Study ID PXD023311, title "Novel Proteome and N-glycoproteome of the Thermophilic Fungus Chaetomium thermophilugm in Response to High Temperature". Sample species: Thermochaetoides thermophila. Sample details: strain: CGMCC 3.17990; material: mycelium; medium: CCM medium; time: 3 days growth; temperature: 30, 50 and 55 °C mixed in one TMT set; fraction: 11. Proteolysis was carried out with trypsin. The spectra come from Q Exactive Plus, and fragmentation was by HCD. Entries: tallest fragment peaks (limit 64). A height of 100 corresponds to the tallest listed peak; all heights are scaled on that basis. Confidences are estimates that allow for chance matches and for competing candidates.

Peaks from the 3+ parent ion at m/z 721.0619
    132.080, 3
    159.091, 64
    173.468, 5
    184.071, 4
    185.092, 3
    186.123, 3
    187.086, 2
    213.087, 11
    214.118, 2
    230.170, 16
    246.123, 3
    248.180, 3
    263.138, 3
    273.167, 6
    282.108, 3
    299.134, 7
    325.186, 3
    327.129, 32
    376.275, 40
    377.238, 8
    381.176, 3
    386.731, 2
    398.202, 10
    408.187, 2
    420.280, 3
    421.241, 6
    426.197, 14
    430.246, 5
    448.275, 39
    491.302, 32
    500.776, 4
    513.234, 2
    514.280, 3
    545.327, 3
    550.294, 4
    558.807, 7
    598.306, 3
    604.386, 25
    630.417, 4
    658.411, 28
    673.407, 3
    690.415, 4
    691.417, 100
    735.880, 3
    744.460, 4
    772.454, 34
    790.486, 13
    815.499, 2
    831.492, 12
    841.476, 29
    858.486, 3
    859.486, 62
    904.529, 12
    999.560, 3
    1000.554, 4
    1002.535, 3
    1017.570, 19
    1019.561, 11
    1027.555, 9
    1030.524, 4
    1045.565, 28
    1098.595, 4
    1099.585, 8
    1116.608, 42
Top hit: (+229.16)-FAPLNSWPDNVSLDK(+229.16)
Probability: 99%
Mods: a TMT 6/10/11-plex tag on the N-terminus and a TMT 6/10/11-plex tag on K15 | Elemental formula: C94[13C]8H155N21[15N]2O28 | Error: +0.8 ppm | Share of listed intensity explained: 88% | Cleavages seen: 14 of 14 | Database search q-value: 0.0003 | From protein: Catalase-peroxidase (katG, G0SFS6) | Protein positions: 112-126 | Protein's organism: Chaetomium thermophilum | Order not fixed by the main ion series: none
Fragment matches: y1 at 376.275, y2 at 491.302, y3 at 604.386, y4 at 691.417, y5 at 790.486, y6 at 904.529, y7 at 1019.561, y8 at 1116.608, y8(2+) at 558.807, b1 at 377.238, b2 at 448.275, b3 at 545.327, b4 at 658.411, b5 at 772.454, b6 at 859.486, b7 at 1045.565, y4-H2O at 673.407, y7-NH3 at 1002.535, y8-H2O at 1098.595, y8-NH3 at 1099.585, y8-NH3(2+) at 550.294, b6-H2O at 841.476, b7-H2O at 1027.555, a2 at 420.280, a4 at 630.417, a5 at 744.460, a6 at 831.492, a7 at 1017.570, internal-PD-CO at 185.092, internal-NV-CO at 186.123, internal-PD at 213.087, internal-NV at 214.118, internal-PLN at 325.186, internal-PDN at 327.129, internal-PDNV at 426.197, W immonium at 159.091, intact tag at 230.170